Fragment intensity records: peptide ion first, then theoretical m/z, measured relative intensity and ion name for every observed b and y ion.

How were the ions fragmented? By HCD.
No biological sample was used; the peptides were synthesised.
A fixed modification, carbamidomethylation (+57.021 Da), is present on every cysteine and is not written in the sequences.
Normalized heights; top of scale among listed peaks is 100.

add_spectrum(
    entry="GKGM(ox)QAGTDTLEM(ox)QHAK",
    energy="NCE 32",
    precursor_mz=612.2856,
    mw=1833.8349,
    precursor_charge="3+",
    mzs=[759.35, 630.30, 963.42, 872.43, 862.37, 218.15, 186.12, 482.21, 355.21, 436.72, 487.24, 973.48, 825.37, 147.11, 589.28, 483.27, 747.35, 646.30, 518.24, 431.69, 1088.50, 659.31, 595.28, 315.66, 723.34, 1076.50, 544.76, 1246.57, 380.18, 390.18, 538.76, 603.28, 844.87, 623.79, 796.86, 1189.55, 295.14],
    intensities=[100, 40, 36, 35, 30, 26, 25, 23, 20, 20, 18, 18, 17, 16, 13, 12, 11, 11, 11, 10, 10, 9, 9, 8, 8, 8, 7, 7, 7, 6, 6, 5, 5, 5, 4, 2, 2],
    ion=["y6", "y5", "b10", "y7", "b9", "y2", "b2", "b10(2+)", "y3", "y7(2+)", "y8(2+)", "y8", "y15(2+)", "y1", "b6", "y4", "b8", "b7", "b5", "b9(2+)", "y9", "y12(2+)", "y10(2+)", "y5(2+)", "y13(2+)", "b11", "y9(2+)", "y11", "y6(2+)", "b4", "b11(2+)", "b12(2+)", "b16(2+)", "y11(2+)", "y14(2+)", "y10", "b6(2+)"]
)

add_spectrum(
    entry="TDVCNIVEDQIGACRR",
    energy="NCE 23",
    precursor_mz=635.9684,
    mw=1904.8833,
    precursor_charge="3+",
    mzs=[795.88, 845.41, 602.30, 715.86, 217.08, 658.84, 316.15, 902.93, 552.76, 703.31, 476.18, 430.73, 488.24, 590.22, 310.16, 175.12],
    intensities=[100, 68, 63, 54, 23, 20, 12, 11, 9, 5, 5, 4, 4, 2, 1, 1],
    ion=["y13(2+)", "y14(2+)", "y10(2+)", "y12(2+)", "b2", "y11(2+)", "b3", "y15(2+)", "y9(2+)", "b6", "b4", "y7(2+)", "y8(2+)", "b5", "y5(2+)", "y1"]
)

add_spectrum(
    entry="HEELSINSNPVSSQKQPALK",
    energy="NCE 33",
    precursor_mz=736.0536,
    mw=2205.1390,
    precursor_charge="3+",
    mzs=[986.56, 428.29, 1024.47, 267.11, 591.85, 709.35, 596.27, 509.24, 823.39, 147.11, 910.43, 899.53, 396.15, 260.20, 1085.63, 455.72, 684.44, 493.79, 970.53, 556.35, 749.40, 1035.05, 889.94, 512.74, 812.50, 906.00, 561.26, 849.46, 412.20, 355.18, 331.23, 805.95, 648.87, 973.98, 1296.73, 1220.59, 1383.76],
    intensities=[100, 89, 78, 57, 56, 54, 45, 37, 36, 30, 27, 25, 24, 21, 19, 19, 18, 17, 15, 14, 12, 11, 11, 9, 8, 8, 7, 7, 6, 4, 4, 3, 3, 3, 3, 3, 3],
    ion=["y9", "y4", "b9", "b2", "y11(2+)", "b6", "b5", "b4", "b7", "y1", "b8", "y8", "b3", "y2", "y10", "b8(2+)", "y6", "y9(2+)", "y18(2+)", "y5", "y14(2+)", "y19(2+)", "b16(2+)", "b9(2+)", "y7", "y17(2+)", "b10(2+)", "y16(2+)", "b7(2+)", "b6(2+)", "y3", "y15(2+)", "y12(2+)", "b18(2+)", "y12", "b11", "y13"]
)

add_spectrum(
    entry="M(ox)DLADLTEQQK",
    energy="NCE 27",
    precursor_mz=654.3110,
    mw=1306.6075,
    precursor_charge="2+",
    mzs=[376.15, 932.47, 263.07, 861.43, 633.32, 746.40, 1045.55, 447.19, 532.27, 562.22, 403.23, 275.17, 147.11, 1160.58, 675.30, 776.35, 523.28, 905.39, 1033.45, 466.74, 431.22],
    intensities=[100, 79, 71, 58, 39, 26, 21, 16, 16, 14, 11, 8, 7, 7, 6, 2, 2, 1, 1, 1, 1],
    ion=["b3", "y8", "b2", "y7", "y5", "y6", "y9", "b4", "y4", "b5", "y3", "y2", "y1", "y10", "b6", "b7", "y9(2+)", "b8", "b9", "y8(2+)", "y7(2+)"]
)

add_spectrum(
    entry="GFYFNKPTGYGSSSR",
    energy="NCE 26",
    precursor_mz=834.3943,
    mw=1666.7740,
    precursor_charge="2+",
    mzs=[911.42, 368.16, 732.35, 1153.56, 650.82, 1039.52, 1300.63, 493.24, 629.27, 713.32, 577.28, 757.37, 515.23, 520.26, 205.10, 814.37, 1463.69, 805.88, 1175.55, 656.30, 955.47, 175.12, 1012.49],
    intensities=[100, 19, 16, 15, 15, 10, 8, 6, 5, 5, 5, 4, 4, 4, 3, 2, 2, 2, 2, 2, 1, 1, 1],
    ion=["y9", "b3", "y13(2+)", "y11", "y12(2+)", "y10", "y12", "y5", "b5", "y7", "y11(2+)", "b6", "b4", "y10(2+)", "b2", "y8", "y13", "y14(2+)", "b10", "y6", "b8", "y1", "b9"]
)